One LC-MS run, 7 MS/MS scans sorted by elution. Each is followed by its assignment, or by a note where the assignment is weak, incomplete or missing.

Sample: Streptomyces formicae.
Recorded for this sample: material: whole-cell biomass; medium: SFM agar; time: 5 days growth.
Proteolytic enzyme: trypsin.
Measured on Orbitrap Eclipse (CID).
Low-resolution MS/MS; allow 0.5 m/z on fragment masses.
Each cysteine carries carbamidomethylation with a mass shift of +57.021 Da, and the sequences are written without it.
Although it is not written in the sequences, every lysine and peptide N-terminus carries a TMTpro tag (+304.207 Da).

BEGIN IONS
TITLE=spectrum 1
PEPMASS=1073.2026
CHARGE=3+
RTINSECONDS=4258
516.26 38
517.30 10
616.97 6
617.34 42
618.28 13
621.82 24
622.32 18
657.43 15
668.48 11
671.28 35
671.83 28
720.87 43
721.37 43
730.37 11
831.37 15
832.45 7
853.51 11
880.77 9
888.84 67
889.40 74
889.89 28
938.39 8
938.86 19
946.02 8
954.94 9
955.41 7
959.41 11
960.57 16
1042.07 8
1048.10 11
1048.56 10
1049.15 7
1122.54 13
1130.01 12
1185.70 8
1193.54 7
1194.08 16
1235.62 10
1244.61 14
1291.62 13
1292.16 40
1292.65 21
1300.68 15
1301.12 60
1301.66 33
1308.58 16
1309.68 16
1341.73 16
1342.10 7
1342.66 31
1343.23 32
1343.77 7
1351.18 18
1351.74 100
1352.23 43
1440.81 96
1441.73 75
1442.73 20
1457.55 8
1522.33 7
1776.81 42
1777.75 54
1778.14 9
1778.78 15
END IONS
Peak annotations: 516.26 -> y4; 517.30 -> y4 M+1; 617.34 -> y5; 618.28 -> y5 M+1; 621.82 -> b9(2+); 668.48 -> b3; 671.28 -> b10(2+); 720.87 -> b11(2+); 730.37 -> y6; 831.37 -> y7; 832.45 -> y7 M+1; 853.51 -> b5; 889.40 -> y16(2+); 938.86 -> y17(2+); 955.41 -> b16(2+); 959.41 -> y8; 1048.56 -> b18(2+); 1122.54 -> y9; 1130.01 -> b19(2+); 1185.70 -> b8; 1194.08 -> b20(2+); 1235.62 -> b21-18(2+); 1244.61 -> b21(2+); 1291.62 -> y11-17; 1292.16 -> b22-18(2+); 1301.12 -> b22(2+); 1308.58 -> y11; 1309.68 -> y11 M+1; 1341.73 -> b10; 1342.66 -> b23-18(2+); 1351.74 -> b23(2+); 1440.81 -> b11; 1441.73 -> b11 M+1; 1457.55 -> b25(2+); 1522.33 -> b26(2+); 1777.75 -> y16
Suggested sequence: HLIANGCDGVVPN[+0.9840]GSLGEYQTLTPDER - tentative; alternatively HLIANGCDGVVPNGSLGEYQTLTPDER with an M+1 precursor - doubtful; alternatively HLIAN[+0.9840]GCDGVVPNGSLGEYQTLTPDER - doubtful
The extra dalton could be deamidation or an isotope peak.

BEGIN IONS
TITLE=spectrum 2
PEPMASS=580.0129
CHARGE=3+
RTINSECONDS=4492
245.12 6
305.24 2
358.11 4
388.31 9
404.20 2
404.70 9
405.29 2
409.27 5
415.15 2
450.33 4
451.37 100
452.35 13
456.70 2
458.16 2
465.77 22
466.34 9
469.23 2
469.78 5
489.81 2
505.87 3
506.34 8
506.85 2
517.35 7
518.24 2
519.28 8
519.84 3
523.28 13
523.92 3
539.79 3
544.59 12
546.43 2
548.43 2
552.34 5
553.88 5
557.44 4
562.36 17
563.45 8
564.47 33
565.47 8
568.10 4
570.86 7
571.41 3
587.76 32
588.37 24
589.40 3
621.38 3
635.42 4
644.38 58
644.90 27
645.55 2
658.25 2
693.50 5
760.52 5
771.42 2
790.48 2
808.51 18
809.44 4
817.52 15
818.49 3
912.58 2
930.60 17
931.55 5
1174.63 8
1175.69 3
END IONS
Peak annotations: 404.70 -> y4(2+); 409.27 -> b6(2+); 451.37 -> y1; 452.35 -> y1 M+1; 465.77 -> b7(2+); 517.35 -> b2; 518.24 -> b2 M+1; 523.28 -> b8(2+); 546.43 -> y2-18; 564.47 -> y2; 565.47 -> y2 M+1; 587.76 -> b9(2+); 635.42 -> b10-18(2+); 644.38 -> b10(2+); 693.50 -> y3; 760.52 -> b5; 790.48 -> y4-18; 808.51 -> y4; 809.44 -> y4 M+1; 817.52 -> b6; 818.49 -> b6 M+1; 912.58 -> b7-18; 930.60 -> b7; 931.55 -> b7 M+1; 1174.63 -> b9; 1175.69 -> b9 M+1
Suggested sequence: VIAN[+0.9840]GGIDELK - fairly confident

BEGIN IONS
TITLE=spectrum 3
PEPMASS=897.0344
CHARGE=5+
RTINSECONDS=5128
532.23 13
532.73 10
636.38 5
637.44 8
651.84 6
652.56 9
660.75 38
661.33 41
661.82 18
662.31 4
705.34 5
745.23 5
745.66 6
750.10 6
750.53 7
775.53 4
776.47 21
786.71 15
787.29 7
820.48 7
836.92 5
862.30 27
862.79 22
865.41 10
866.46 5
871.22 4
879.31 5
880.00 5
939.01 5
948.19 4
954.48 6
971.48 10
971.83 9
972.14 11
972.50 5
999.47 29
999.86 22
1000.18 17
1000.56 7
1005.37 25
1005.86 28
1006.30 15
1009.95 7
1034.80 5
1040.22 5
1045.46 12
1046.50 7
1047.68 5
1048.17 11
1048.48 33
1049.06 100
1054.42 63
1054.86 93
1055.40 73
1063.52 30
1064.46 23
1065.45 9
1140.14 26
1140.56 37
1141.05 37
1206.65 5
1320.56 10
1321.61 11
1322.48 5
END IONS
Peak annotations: 532.23 -> y9(2+); 660.75 -> y11(2+); 820.48 -> b5; 865.41 -> y7; 866.46 -> y7 M+1; 971.83 -> b24(3+); 1005.37 -> b25(3+); 1045.46 -> y9-18; 1054.42 -> b26(3+); 1063.52 -> y9; 1064.46 -> y9 M+1; 1140.14 -> b28(3+); 1320.56 -> y11
Suggested sequence: AELSDLTGTDQSELDPHRPFIDAVTFPCPTCQETATR with an M+1 precursor - tentative

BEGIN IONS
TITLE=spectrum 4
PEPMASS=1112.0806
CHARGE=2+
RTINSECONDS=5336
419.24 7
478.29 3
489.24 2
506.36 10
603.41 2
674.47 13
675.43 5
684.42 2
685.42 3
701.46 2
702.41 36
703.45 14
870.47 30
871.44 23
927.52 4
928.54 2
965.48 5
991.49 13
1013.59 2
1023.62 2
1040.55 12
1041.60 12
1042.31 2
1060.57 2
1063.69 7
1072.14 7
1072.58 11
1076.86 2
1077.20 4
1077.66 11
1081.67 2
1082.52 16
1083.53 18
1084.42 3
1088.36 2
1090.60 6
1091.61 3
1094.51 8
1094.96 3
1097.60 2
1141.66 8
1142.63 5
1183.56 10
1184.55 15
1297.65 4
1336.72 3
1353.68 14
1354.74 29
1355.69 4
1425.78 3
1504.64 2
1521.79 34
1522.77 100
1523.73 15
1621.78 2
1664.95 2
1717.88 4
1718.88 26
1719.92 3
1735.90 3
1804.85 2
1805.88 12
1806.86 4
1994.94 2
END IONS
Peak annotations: 419.24 -> b1; 478.29 -> a2; 506.36 -> b2; 603.41 -> b3; 674.47 -> a4; 684.42 -> b4-18; 685.42 -> b4-17; 702.41 -> b4; 703.45 -> b4 M+1; 870.47 -> y7 or b6; 927.52 -> b7; 928.54 -> b7 M+1; 1023.62 -> b8-17; 1040.55 -> b8; 1082.52 -> y9; 1141.66 -> b9; 1142.63 -> b9 M+1; 1183.56 -> y10; 1353.68 -> y12; 1504.64 -> y14-17; 1521.79 -> y14
Suggested sequence: NSPVPAGITPDFYAGWAR - confident

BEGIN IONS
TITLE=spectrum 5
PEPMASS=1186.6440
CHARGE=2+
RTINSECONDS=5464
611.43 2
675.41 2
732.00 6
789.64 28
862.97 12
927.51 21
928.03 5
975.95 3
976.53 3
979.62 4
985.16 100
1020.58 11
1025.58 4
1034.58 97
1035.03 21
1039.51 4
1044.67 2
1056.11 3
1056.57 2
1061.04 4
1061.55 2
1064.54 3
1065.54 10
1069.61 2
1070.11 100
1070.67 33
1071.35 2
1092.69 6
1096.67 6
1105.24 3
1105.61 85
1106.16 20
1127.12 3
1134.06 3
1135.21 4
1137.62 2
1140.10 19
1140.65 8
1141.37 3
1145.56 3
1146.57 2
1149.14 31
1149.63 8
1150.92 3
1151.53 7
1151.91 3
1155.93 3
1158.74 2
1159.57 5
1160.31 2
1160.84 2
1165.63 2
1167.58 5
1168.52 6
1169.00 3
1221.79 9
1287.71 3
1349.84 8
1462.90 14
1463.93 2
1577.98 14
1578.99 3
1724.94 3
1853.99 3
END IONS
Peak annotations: 789.64 -> b8(2+); 862.97 -> b9(2+); 927.51 -> b10(2+); 979.62 -> b3; 985.16 -> b11(2+); 1034.58 -> b12(2+); 1070.11 -> b13(2+); 1092.69 -> b4; 1105.61 -> b14(2+); 1140.10 -> b15-18(2+); 1149.14 -> b15(2+); 1151.53 -> y11; 1221.79 -> b5; 1349.84 -> b6; 1462.90 -> b7; 1463.93 -> b7 M+1; 1577.98 -> b8; 1578.99 -> b8 M+1; 1724.94 -> b9; 1853.99 -> b10
Suggested sequence: LKELEQIDFEDVAASG - confident

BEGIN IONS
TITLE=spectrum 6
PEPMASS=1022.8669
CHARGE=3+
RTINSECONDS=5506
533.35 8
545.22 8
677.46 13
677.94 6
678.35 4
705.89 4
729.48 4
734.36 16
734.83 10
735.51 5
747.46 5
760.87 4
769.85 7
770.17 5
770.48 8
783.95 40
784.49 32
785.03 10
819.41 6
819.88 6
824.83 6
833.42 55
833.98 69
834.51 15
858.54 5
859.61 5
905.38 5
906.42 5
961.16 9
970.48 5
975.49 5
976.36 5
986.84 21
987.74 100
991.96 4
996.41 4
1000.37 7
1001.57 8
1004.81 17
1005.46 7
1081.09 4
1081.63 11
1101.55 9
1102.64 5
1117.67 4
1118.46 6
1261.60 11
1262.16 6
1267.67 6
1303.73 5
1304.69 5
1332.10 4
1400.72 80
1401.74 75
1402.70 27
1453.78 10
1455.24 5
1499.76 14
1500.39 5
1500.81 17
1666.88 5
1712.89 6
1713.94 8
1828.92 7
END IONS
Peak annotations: 533.35 -> b2; 545.22 -> y5; 677.46 -> b10(2+); 705.89 -> b11(2+); 729.48 -> b4; 734.36 -> b12(2+); 747.46 -> y7; 783.95 -> b13(2+); 819.41 -> y16-18(2+); 833.42 -> b14(2+); 858.54 -> b5; 905.38 -> y9; 1001.57 -> y10-17; 1081.09 -> b18(2+); 1101.55 -> b8; 1102.64 -> b8 M+1; 1117.67 -> y11; 1261.60 -> b22(2+); 1303.73 -> y12; 1304.69 -> y12 M+1; 1400.72 -> y13; 1401.74 -> y13 M+1; 1499.76 -> y14; 1712.89 -> y17
Suggested sequence: VEPVEAATHDGGVVPWVLSASDEGALR with an M+1 precursor - confident

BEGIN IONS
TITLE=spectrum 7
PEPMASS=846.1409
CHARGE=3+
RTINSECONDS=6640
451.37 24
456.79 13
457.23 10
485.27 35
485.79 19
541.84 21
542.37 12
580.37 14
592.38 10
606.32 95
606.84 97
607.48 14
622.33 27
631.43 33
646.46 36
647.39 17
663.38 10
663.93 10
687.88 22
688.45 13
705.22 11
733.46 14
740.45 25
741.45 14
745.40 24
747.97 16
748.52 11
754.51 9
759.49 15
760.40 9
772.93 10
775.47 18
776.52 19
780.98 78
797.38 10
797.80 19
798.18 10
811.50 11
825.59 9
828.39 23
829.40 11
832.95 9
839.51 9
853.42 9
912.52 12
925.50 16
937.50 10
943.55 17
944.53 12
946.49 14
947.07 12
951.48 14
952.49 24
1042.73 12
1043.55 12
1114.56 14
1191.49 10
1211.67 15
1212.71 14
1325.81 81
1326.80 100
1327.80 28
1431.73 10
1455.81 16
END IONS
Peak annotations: 456.79 -> b5(2+); 485.27 -> b6(2+); 541.84 -> b7(2+); 606.32 -> b8(2+); 631.43 -> y17(3+); 646.46 -> b3; 647.39 -> b3 M+1; 663.38 -> y12(2+); 688.45 -> y5; 747.97 -> b11(2+); 759.49 -> y6; 760.40 -> y6 M+1; 775.47 -> b4; 797.80 -> b12(2+); 832.95 -> b13(2+); 912.52 -> b5; 925.50 -> b15(2+) or y8-18; 943.55 -> y8; 944.53 -> y8 M+1; 946.49 -> y17(2+); 951.48 -> b6-18; 1042.73 -> y9; 1211.67 -> b8; 1212.71 -> b8 M+1; 1325.81 -> y12
Suggested sequence: LLDEHGLEPGEVALAWLLTR - confident